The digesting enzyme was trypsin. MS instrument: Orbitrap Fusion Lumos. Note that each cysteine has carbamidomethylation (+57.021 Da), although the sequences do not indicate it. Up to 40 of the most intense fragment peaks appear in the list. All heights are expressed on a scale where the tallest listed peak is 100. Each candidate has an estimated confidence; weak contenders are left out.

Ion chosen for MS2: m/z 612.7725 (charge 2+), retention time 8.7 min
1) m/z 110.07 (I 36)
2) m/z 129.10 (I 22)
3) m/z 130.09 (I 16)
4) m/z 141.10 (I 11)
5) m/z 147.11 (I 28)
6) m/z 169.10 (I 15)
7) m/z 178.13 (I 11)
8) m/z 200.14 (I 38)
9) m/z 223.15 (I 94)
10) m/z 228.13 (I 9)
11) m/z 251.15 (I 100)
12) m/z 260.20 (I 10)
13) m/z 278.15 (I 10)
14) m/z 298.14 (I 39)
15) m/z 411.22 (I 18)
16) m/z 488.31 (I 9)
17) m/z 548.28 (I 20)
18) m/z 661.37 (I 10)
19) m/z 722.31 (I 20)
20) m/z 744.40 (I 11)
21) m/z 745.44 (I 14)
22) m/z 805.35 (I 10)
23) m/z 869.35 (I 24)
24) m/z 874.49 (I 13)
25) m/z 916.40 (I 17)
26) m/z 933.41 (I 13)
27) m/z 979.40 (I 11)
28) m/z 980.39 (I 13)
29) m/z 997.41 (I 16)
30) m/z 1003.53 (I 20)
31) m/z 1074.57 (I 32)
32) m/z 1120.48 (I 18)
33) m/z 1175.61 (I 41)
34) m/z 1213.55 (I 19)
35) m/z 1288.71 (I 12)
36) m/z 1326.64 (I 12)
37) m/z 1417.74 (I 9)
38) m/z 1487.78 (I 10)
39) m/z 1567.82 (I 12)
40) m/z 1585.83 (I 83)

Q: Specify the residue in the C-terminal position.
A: Lysine (K)

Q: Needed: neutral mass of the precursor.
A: Computed: 1223.530 Da. Method: (m/z − 1.00728) × 2.

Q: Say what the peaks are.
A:
mz,ion
129.10,y_1-H2O+
130.09,y_1-NH3+
147.11,y_1+
200.14,a_2+
228.13,b_2+
278.15,y_2+
722.31,y_5+
805.35,y_6-CH4SO+
869.35,y_6+
933.41,y_7-CH4SO+
979.40,y_7-H2O+
980.39,y_7-NH3+
997.41,y_7+

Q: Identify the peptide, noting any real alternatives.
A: NLQM(ox)WEEMK
Estimated confidence: 0.99

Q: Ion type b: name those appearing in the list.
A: b2.

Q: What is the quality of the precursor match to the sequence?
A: The mass error is -0.8 ppm, as the calculated m/z is 612.7730.